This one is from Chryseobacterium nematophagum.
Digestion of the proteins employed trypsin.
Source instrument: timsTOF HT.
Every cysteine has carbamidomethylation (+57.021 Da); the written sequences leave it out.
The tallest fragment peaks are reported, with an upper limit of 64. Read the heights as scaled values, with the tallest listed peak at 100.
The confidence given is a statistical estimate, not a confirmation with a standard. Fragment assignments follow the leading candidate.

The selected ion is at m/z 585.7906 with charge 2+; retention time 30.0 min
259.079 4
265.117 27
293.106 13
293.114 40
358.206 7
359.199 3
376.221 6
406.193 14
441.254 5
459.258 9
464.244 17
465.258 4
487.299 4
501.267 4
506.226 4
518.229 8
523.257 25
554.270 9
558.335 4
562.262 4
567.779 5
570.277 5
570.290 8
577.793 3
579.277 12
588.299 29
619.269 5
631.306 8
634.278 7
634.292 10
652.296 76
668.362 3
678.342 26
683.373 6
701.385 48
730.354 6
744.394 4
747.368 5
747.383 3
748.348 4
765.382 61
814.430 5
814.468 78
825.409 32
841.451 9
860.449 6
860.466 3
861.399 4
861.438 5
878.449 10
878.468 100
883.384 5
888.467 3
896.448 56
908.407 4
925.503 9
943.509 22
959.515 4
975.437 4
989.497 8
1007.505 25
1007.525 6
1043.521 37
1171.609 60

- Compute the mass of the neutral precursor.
  M = (m/z − 1.00728) × 2 = 1169.567 Da.

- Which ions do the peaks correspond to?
  376.22 -> y3, 523.26 -> y4, 652.30 -> y5, 765.38 -> y6, 878.47 -> y7, 1007.51 -> y8, 293.11 -> b2, 406.19 -> b3, 358.21 -> y3-18, 359.20 -> y3-17, 459.26 -> y4-64, 506.23 -> y4-17, 588.30 -> y5-64, 634.29 -> y5-18, 701.39 -> y6-64, 747.37 -> y6-18, 748.35 -> y6-17, 814.47 -> y7-64, 860.45 -> y7-18, 861.44 -> y7-17, 943.51 -> y8-64, 989.50 -> y8-18, 501.27 -> b4-18, 265.12 -> a2, 518.23 -> internal-LEM(ox)Q

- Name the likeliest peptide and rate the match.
  YELLEM(ox)QTK
Conf.: almost certain, 99%

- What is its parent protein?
  Zinc metalloprotease (D1632_04510, A0A3M7LD45), residues 64 to 72.

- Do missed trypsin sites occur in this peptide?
  No.

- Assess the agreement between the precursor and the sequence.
  Using the theoretical m/z of 585.7892, one obtains an error of +2.4 ppm.

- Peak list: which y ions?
  y3, y4, y5, y6, y7 and y8.